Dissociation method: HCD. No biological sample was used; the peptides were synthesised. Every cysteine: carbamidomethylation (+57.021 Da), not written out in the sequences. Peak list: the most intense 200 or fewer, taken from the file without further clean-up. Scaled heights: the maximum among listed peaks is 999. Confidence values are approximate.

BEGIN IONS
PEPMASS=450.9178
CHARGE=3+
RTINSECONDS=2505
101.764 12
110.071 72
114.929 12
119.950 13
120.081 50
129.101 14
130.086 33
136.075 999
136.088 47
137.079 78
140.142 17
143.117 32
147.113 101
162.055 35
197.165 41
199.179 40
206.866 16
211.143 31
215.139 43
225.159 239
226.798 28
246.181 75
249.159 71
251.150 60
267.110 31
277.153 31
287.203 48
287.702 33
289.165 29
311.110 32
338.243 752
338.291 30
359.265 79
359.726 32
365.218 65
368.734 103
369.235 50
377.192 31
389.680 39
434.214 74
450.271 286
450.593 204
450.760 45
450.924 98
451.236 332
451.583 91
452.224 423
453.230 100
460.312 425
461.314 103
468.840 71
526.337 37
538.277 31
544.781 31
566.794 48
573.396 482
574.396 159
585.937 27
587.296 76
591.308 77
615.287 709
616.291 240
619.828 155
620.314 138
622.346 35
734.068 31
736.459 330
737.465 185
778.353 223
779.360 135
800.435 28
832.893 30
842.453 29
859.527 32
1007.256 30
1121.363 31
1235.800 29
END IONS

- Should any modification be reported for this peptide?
  Modifications to report: none.

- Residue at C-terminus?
  K (lysine).

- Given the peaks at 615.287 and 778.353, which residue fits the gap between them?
  The difference is 163.066, which corresponds to tyrosine (Y), residue mass 163.063.

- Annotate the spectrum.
  * 147.113 = y1
* 246.181 = y2
* 359.265 = y3
* 460.312 = y4
* 573.396 = y5
* 287.203 = y5++
* 736.459 = y6
* 368.734 = y6++
* 251.150 = b2
* 615.287 = b6
* 778.353 = b7
* 389.680 = b7++
* 129.101 = y1-H2O
* 130.086 = y1-NH3
* 359.726 = y6-H2O++
* 377.192 = b4-H2O
* 434.214 = b5-H2O
* 587.296 = a6
* 215.139 = int(LT)
* 249.159 = int(YL-CO)
* 277.153 = int(YL)
* 110.071 = Imm-H
* 136.075 = Imm-Y
* 137.079 = Imm-Y isotope
* 287.702 = y5++ isotope
* 369.235 = y6++ isotope
* 461.314 = y4 isotope
* 574.396 = y5 isotope
* 616.291 = b6 isotope
* 737.465 = y6 isotope
* 779.360 = b7 isotope

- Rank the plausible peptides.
  1) HLGSGYYLTLVK	confident

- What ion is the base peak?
  m/z 136.075 is Imm-Y: the immonium ion of tyrosine.

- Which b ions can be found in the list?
  b2, b6 and b7.

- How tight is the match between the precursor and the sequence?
  The expected m/z is 450.9187, making the error -2.0 ppm.

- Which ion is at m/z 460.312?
  The signal at m/z 460.312 is annotated y4: the last 4 residues (TLVK), charge 1+.